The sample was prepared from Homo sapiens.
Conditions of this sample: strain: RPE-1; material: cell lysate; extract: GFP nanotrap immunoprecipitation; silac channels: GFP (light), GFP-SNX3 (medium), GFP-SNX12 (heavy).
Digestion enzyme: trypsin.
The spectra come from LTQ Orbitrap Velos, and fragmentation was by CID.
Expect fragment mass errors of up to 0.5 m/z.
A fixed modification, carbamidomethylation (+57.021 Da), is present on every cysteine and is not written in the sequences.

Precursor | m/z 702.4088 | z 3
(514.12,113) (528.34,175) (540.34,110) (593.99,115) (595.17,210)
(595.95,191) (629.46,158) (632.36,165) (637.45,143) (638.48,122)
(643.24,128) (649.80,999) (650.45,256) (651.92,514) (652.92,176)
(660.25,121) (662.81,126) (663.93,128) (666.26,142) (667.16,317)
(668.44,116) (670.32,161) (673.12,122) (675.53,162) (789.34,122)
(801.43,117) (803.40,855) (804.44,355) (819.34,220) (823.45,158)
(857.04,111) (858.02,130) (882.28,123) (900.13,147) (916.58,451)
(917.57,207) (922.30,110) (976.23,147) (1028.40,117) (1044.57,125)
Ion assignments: y4+ = 528.34 | b5+ = 540.34 | y5+ = 629.46 | b12++ = 651.92 | y7+ = 803.40 | y7+ M+1 = 804.44 | y15++ = 819.34 | y8+ = 916.58 | y8+ M+1 = 917.57 | b18++ or y18-H2O++ = 976.23 | y9+ = 1044.57
Proposed sequence: K[Label:13C(6)15N(2)]K[Label:13C(6)15N(2)]PVAGTYSLQISSTPLYK[Label:13C(6)15N(2)]
How sure: highly likely, 90%
Mods: a heavy SILAC label on K1, a heavy SILAC label on K2 and a heavy SILAC label on K19; Chemical formula: C78[13C]18H157N17[15N]6O28; Monoisotopic mass: 2104.1994 Da; Mass error: +2.4 ppm; Explained intensity: 39%; Cleavages seen: 7 of 18; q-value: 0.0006; Protein match: Fibrillin-1 (FBN1, P35555); Protein positions: 2820-2838; Organism: Homo sapiens; Order not fixed by the main ion series: K1-V4, G6-L10, P16-K19